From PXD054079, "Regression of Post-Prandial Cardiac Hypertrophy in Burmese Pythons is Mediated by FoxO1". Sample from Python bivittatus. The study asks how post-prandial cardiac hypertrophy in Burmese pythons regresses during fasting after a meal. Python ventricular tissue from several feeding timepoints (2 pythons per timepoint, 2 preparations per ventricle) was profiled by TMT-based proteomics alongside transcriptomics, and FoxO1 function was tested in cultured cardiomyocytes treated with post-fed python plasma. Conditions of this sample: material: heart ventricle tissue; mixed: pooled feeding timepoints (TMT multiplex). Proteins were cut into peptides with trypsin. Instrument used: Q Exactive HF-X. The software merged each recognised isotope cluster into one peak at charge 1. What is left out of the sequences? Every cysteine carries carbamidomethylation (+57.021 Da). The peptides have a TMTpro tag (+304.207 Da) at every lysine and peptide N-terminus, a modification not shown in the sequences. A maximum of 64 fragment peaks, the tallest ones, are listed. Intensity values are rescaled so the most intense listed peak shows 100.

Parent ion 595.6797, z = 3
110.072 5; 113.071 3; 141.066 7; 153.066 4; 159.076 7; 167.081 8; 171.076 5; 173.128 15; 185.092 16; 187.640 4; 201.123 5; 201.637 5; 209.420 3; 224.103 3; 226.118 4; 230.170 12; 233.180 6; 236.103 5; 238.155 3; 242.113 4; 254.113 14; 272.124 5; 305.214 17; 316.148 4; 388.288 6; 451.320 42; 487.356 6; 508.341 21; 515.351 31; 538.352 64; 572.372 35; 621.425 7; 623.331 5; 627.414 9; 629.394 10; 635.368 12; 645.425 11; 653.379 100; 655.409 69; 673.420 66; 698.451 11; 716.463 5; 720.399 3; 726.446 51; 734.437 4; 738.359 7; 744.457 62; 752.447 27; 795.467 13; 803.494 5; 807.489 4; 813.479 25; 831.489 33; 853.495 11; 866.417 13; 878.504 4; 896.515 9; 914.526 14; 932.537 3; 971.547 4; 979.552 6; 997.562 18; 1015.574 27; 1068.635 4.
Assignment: PLGTASTTVDSK
ID confidence: 99%
Chemical formula: C65[13C]14H135N15[15N]4O26 | Monoisotopic mass: 1784.0177 Da | Error: -0.2 ppm | Share of listed intensity explained: 74% | Bonds covered: 10 of 11 | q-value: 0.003 | From protein: Microtubule-associated protein (MAP4, A0A9F5IVT9) | Protein positions: 2335-2346 | Taxon: Python bivittatus | Residues the ladder does not order: P1-L2
Peak assignments: 141.066 -> int GT-H2O; 159.076 -> int GT; 173.128 -> int TV-CO; 201.123 -> int TV; 305.214 -> intact tag; 316.148 -> int TVD; 451.320 -> y1; 487.356 -> a2; 515.351 -> b2; 538.352 -> y2; 572.372 -> b3; 635.368 -> y3-H2O; 645.425 -> a4; 653.379 -> y3; 655.409 -> b4-H2O; 673.420 -> b4; 716.463 -> a5; 726.446 -> b5-H2O; 734.437 -> y4-H2O; 744.457 -> b5; 752.447 -> y4; 803.494 -> a6; 813.479 -> b6-H2O; 831.489 -> b6; 853.495 -> y5; 914.526 -> b7-H2O; 932.537 -> b7; 1015.574 -> b8-H2O